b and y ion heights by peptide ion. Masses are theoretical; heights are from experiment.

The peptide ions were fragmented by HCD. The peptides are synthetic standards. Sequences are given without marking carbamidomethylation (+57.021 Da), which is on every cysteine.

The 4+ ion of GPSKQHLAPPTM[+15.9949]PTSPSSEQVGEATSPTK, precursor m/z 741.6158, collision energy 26
(147.113;18) y1,
(248.160;17) y2,
(345.213;123) y3,
(410.227;23) b8++,
(432.245;133) y4,
(445.235;62) y9++,
(509.264;51) y10++,
(516.261;83) b15+++,
(533.293;102) y5,
(577.623;49) b17+++,
(604.330;167) y6,
(631.322;77) b12++,
(649.647;54) b19+++,
(692.334;75) b20+++,
(709.344;195) y14++,
(725.356;84) b21+++,
(730.372;48) b14++,
(733.373;198) y7,
(744.364;49) b22+++,
(773.888;391) b15++,
(787.378;39) b23+++,
(790.394;999) y8,
(819.447;73) b8,
(865.930;109) b17++,
(889.463;235) y9,
(909.446;85) b18++,
(973.967;194) b19++,
(1017.521;108) y10,
(1037.997;341) b20++,
(1417.681;117) y14

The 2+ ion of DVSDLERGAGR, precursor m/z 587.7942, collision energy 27
(175.119;53) y1,
(215.103;75) b2,
(232.140;13) y2,
(258.654;130) y5++,
(302.135;11) b3,
(323.175;10) y6++,
(360.199;61) y4,
(379.717;573) y7++,
(417.162;14) b4,
(437.230;33) y8++,
(472.228;15) b9++,
(480.746;55) y9++,
(516.300;42) y5,
(530.281;999) y10++,
(659.288;16) b6,
(815.389;17) b7,
(943.448;160) b9,
(1000.469;56) b10

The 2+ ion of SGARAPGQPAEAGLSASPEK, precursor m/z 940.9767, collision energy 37
(147.113;198) y1,
(276.155;142) y2,
(372.199;179) b4,
(373.208;999) y3,
(443.236;140) b5,
(447.233;57) b10++,
(460.240;351) y4,
(511.754;53) b11++,
(531.277;101) y5,
(547.273;113) b12++,
(575.784;177) b13++,
(597.310;47) b7,
(618.309;175) y6,
(725.369;531) b8,
(788.415;90) y8,
(859.452;57) y9,
(893.459;96) b10,
(988.495;49) y10,
(1022.501;283) b11,
(1093.538;118) b12,
(1150.560;226) b13,
(1156.584;102) y12,
(1263.644;108) b14,
(1350.676;127) b15,
(1421.713;142) b16,
(1438.717;53) y15,
(1508.745;326) b17,
(1509.754;179) y16

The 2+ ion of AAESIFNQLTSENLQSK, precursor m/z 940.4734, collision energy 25
(143.081;186) b2,
(147.113;103) y1,
(234.145;534) y2,
(272.124;198) b3,
(359.156;441) b4,
(362.203;363) y3,
(472.240;351) b5,
(475.287;201) y4,
(574.301;45) y10++,
(589.330;366) y5,
(619.309;154) b6,
(631.323;28) y11++,
(704.857;69) y12++,
(718.373;209) y6,
(733.352;127) b7,
(761.399;28) y13++,
(804.915;45) y14++,
(805.405;679) y7,
(861.410;242) b8,
(869.436;58) y15++,
(904.955;18) y16++,
(906.453;999) y8,
(974.494;167) b9,
(1019.537;664) y9,
(1075.542;61) b10,
(1147.595;309) y10,
(1261.638;611) y11,
(1291.616;29) b12,
(1405.659;17) b13,
(1408.707;839) y12,
(1518.743;61) b14,
(1521.791;76) y13,
(1608.823;45) y14

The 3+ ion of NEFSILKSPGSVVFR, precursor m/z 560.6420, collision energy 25
(175.119;16) y1,
(211.132;8) y3++,
(244.093;597) b2,
(260.666;16) y4++,
(304.182;12) y5++,
(322.187;38) y2,
(381.219;291) y7++,
(391.161;219) b3,
(416.732;11) b7++,
(421.256;122) y3,
(424.735;88) y8++,
(460.248;30) b8++,
(478.193;46) b4,
(488.782;167) y9++,
(508.774;8) b9++,
(520.324;43) y4,
(537.285;9) b10++,
(545.324;298) y10++,
(580.801;10) b11++,
(591.277;16) b5,
(601.866;161) y11++,
(607.356;34) y5,
(630.335;5) b12++,
(645.382;631) y12++,
(664.378;61) y6,
(704.361;19) b6,
(718.917;999) y13++,
(761.430;129) y7,
(783.438;43) y14++,
(832.456;5) b7,
(848.462;101) y8,
(919.488;37) b8,
(976.557;23) y9,
(1073.563;4) b10,
(1089.641;8) y10,
(1160.595;4) b11,
(1259.663;2) b12

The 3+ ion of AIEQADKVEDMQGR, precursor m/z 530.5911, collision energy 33
(175.119;108) y1,
(185.128;552) b2,
(232.140;175) y2,
(246.123;33) y4++,
(314.171;57) b3,
(360.199;239) y3,
(442.230;24) b4,
(481.740;239) y8++,
(491.239;560) y4,
(513.267;35) b5,
(539.253;156) y9++,
(574.772;427) y10++,
(606.266;492) y5,
(638.801;282) y11++,
(703.322;999) y12++,
(708.327;19) b13++,
(735.309;901) y6,
(756.389;29) b7,
(759.865;43) y13++,
(834.377;626) y7,
(855.457;24) b8,
(962.472;158) y8,
(1077.499;184) y9,
(1099.527;18) b10,
(1148.536;181) y10